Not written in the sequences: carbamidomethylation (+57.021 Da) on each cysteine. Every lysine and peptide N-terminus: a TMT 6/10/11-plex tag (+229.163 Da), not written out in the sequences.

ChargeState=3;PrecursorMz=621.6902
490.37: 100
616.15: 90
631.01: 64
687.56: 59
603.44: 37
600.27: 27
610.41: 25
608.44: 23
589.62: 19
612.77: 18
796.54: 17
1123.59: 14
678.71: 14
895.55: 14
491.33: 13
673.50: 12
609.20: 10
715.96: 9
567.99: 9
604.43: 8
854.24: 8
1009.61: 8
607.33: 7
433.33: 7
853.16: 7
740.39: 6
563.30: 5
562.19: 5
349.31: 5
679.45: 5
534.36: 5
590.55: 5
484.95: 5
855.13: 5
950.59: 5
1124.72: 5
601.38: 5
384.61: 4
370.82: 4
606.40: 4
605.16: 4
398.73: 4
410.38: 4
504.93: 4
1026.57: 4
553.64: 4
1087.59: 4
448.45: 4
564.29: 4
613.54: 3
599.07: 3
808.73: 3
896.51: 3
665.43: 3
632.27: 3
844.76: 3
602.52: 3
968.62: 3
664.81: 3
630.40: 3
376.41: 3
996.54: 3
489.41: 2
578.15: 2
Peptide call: QQNPVVNNHIGGK
Estimated confidence: 0.99
Modified residues: only the fixed ones
Elemental formula: C75[13C]8H137N23[15N]2O23
Precursor mass error: -2.2 ppm
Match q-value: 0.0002
From protein: Integrator complex subunit 6 (INTS6, Q9UL03)
Species: Homo sapiens
Marked peaks: 376.41 is y1+; 433.33 is y2+; 484.95 is y7++; 490.37 is y3+; 491.33 is y3+ isotope; 534.36 is y8++; 600.27 is b3+; 601.38 is b3+ isotope; 603.44 is y4+; 604.43 is y4+ isotope; 631.01 is b9++; 678.71 is b10-H2O++ or b10-NH3++; 687.56 is b10++; 715.96 is b11++; 740.39 is y5+; 796.54 is b5+; 895.55 is b6+; 896.51 is b6+ isotope; 968.62 is y7+; 1009.61 is b7+; 1123.59 is b8+; 1124.72 is b8+ isotope

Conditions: The material is from Homo sapiens. Digestion protease: trypsin. Mass spectrometer: Orbitrap Fusion Lumos. Fragmentation method: CID. Fragment m/z values are accurate only to about 0.5.